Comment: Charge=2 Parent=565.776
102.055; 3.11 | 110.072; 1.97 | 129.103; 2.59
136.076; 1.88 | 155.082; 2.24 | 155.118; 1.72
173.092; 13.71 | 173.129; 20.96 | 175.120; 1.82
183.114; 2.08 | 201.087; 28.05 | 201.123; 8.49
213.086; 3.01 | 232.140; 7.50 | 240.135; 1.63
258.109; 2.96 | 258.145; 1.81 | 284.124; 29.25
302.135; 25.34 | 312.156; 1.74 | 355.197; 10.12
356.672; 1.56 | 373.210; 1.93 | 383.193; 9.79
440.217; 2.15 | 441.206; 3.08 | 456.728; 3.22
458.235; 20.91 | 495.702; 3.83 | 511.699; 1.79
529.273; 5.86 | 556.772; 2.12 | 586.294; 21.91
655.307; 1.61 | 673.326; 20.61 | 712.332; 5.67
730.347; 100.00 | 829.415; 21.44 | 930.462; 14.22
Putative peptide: AETVGSGAPEGR
Conf.: 99%
Mods: none
Elemental formula: C45H75N15O19
Theoretical neutral mass: 1129.5364 Da
Share of listed intensity explained: 86%
Backbone bonds with an ion: 8 of 11
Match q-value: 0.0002
Protein: Uncharacterized protein (BN1205_092210, B6KGI0)
Position in protein: 581-592
Taxon: Toxoplasma gondii
Measured neutral mass: 1129.537 Da
Assignments: 102.055 (immonium E) | 173.092 (a2) | 173.129 (internal-TV-CO) | 175.120 (y1) | 183.114 (internal-TV-H2O) | 201.087 (b2) | 201.123 (internal-TV) | 232.140 (y2) | 240.135 (internal-TVG-H2O) | 258.145 (internal-TVG) | 284.124 (b3-H2O) | 302.135 (b3) | 356.672 (y8-H2O++) | 383.193 (b4-H2O) | 440.217 (b5-H2O) | 441.206 (y4-NH3) | 456.728 (y10-H2O++) | 458.235 (y4) | 529.273 (y5) | 556.772 (precursor-H2O++) | 586.294 (y6) | 655.307 (b8-H2O) | 712.332 (y8-H2O) | 730.347 (y8) | 829.415 (y9) | 930.462 (y10)

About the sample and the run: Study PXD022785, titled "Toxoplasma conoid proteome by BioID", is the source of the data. Taxon: Toxoplasma gondii RH. Sample conditions: strain: RH Δku80 TATi; material: tachyzoites; treatment: biotin; dose: 150 µM; time: 24 h; medium: ED1 medium in human foreskin fibroblasts; extract: streptavidin pulldown. The proteins underwent trypsin digestion. The instrument in this experiment was Q Exactive.